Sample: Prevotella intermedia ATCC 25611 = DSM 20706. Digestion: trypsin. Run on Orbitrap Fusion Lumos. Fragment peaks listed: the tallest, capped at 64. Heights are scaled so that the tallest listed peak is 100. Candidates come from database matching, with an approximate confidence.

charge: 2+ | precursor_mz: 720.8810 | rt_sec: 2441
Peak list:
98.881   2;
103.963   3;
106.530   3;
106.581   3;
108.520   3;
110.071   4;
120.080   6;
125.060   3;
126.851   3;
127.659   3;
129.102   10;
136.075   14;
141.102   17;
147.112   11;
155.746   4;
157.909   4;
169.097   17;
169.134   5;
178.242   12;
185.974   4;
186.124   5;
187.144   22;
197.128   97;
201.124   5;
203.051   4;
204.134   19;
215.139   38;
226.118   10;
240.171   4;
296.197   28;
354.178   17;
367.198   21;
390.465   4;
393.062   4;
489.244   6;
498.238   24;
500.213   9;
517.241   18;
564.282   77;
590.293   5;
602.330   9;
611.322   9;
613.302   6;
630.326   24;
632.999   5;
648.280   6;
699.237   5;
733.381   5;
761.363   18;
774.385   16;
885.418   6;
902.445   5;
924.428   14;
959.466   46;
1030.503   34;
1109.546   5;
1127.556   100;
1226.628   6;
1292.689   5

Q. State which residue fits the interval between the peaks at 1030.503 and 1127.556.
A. The difference is 97.053, which corresponds to proline (P), residue mass 97.053.

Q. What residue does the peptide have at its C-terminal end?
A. Lysine, K.

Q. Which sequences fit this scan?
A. ITVPAGQYIMYGK (almost certain, 99%)

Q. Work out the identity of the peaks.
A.
* 129.10 = y1-H2O
* 136.08 = immonium Y
* 141.10 = int(PA-CO)
* 147.11 = y1
* 169.10 = int(PA)
* 186.12 = y2-H2O
* 187.14 = a2
* 197.13 = b2-H2O
* 201.12 = int(TV)
* 204.13 = y2
* 215.14 = b2
* 226.12 = int(PAG)
* 296.20 = b3-H2O
* 354.18 = int(PAGQ)
* 367.20 = y3
* 498.24 = y4
* 517.24 = int(PAGQY)
* 564.28 = y10^2+
* 611.32 = y5
* 630.33 = int(PAGQYI)
* 774.39 = y6
* 885.42 = y7-NH3
* 902.45 = y7
* 959.47 = y8
* 1030.50 = y9
* 1127.56 = y10
* 1226.63 = y11